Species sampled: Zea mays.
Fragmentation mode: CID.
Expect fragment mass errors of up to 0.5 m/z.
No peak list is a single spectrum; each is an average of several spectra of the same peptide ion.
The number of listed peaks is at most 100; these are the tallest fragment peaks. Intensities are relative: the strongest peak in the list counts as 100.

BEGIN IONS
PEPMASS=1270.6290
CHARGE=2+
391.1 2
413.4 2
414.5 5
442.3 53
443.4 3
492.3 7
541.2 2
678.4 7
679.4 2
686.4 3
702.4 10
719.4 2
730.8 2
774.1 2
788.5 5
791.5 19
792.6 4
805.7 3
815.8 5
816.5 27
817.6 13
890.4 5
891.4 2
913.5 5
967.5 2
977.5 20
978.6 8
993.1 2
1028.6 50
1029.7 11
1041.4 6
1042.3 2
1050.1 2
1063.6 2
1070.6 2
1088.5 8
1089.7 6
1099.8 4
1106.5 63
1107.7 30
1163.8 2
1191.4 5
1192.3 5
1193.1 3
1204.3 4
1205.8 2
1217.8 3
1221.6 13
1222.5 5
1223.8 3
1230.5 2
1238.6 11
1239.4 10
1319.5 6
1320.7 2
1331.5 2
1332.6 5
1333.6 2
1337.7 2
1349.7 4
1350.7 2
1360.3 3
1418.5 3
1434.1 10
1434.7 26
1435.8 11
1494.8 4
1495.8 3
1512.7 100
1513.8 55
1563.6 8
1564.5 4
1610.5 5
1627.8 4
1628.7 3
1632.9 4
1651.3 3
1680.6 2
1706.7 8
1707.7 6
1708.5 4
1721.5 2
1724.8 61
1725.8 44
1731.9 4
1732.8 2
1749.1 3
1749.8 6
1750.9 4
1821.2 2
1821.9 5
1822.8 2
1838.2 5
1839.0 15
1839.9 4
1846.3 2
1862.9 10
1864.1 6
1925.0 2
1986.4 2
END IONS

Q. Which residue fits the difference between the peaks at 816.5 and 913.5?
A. Spacing 97.0 -> proline (P), residue mass 97.1.

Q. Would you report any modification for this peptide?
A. Yep: a TMT 6/10/11-plex tag on the N-terminus.

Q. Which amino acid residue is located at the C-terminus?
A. R, that is, arginine.

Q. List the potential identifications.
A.
* [+229.1629]-LVPYNPDYQDESVLWTESR (99%)

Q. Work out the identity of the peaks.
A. 391.1 (y3); 414.5 (a2); 442.3 (b2); 443.4 (b2 13C); 492.3 (y4); 678.4 (y5); 679.4 (y5 13C); 702.4 (b4); 788.5 (a5); 791.5 (y6); 792.6 (y6 13C); 816.5 (b5); 817.6 (b5 13C); 890.4 (y7); 891.4 (y7 13C); 913.5 (b6); 977.5 (y8); 978.6 (y8 13C); 1028.6 (b7); 1029.7 (b7 13C); 1050.1 (y17²⁺); 1088.5 (y9-H2O); 1089.7 (y9-H2O 13C); 1106.5 (y9); 1107.7 (y9 13C); 1221.6 (y10); 1222.5 (y10 13C); 1332.6 (y11-NH3); 1333.6 (y11-NH3 13C); 1349.7 (y11); 1350.7 (y11 13C); 1434.7 (b10); 1435.8 (b10 13C); 1494.8 (y12-H2O); 1495.8 (y12-H2O 13C); 1512.7 (y12); 1513.8 (y12 13C); 1627.8 (y13); 1628.7 (y13 13C); 1632.9 (b12-H2O); 1706.7 (y14-H2O); 1724.8 (y14); 1725.8 (y14 13C); 1731.9 (b13-H2O); 1749.8 (b13); 1750.9 (b13 13C); 1821.9 (y15-NH3); 1822.8 (y15-NH3 13C); 1839.0 (y15); 1839.9 (y15 13C); 1862.9 (b14)

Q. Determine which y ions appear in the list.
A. y3, y4, y5, y6, y7, y8, y9, y10, y11, y12, y13, y14, y15 and y17.

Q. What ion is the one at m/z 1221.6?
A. The signal at m/z 1221.6 corresponds to y10, namely the last 10 residues (DESVLWTESR), charge 1+.